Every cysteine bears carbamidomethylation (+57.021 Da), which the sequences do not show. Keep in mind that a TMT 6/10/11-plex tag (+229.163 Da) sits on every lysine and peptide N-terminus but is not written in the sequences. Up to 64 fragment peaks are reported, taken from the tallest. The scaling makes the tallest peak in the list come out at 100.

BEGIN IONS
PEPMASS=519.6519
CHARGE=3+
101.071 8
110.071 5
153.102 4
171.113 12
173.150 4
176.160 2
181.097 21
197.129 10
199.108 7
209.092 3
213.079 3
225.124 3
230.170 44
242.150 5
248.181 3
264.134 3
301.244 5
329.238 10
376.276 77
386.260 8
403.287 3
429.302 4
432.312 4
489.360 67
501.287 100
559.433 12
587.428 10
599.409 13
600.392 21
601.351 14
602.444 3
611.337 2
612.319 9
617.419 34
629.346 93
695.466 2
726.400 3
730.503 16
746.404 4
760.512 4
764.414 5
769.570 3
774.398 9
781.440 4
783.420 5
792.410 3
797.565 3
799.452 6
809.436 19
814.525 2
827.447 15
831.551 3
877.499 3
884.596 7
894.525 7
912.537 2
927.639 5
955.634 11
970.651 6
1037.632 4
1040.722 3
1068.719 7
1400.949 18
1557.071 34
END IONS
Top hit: VGDQPTLQLK
Certainty: very strong, 99%
Next best: -
Error: -0.0 ppm
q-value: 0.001
Observed mass: 1555.934 Da
Interpreted peaks:
m/z 101.071: imm Q
m/z 171.113: PT-CO internal
m/z 181.097: PT-H2O internal
m/z 199.108: PT internal
m/z 230.170: intact tag
m/z 242.150: LQ internal
m/z 301.244: a1
m/z 329.238: b1
m/z 376.276: y1
m/z 386.260: b2
m/z 489.360: y2
m/z 501.287: b3
m/z 599.409: y3-H2O
m/z 600.392: y3-NH3
m/z 601.351: a4
m/z 611.337: b4-H2O
m/z 612.319: b4-NH3
m/z 617.419: y3
m/z 629.346: b4
m/z 726.400: b5
m/z 730.503: y4
m/z 799.452: a6
m/z 809.436: b6-H2O
m/z 814.525: y5-NH3
m/z 827.447: b6
m/z 831.551: y5

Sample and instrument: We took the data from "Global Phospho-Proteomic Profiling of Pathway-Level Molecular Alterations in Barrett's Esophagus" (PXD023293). The sample material stems from Homo sapiens. Recorded for this sample: material: esophageal biopsy; multiplexed: Barrett's esophagus, paired adjacent normal and non-Barrett's control biopsies. Protein digestion was performed with trypsin. Acquisition instrument: Q Exactive HF-X. These are deconvoluted peaks, so an ion of higher charge, the precursor included, can appear at its 1+ m/z.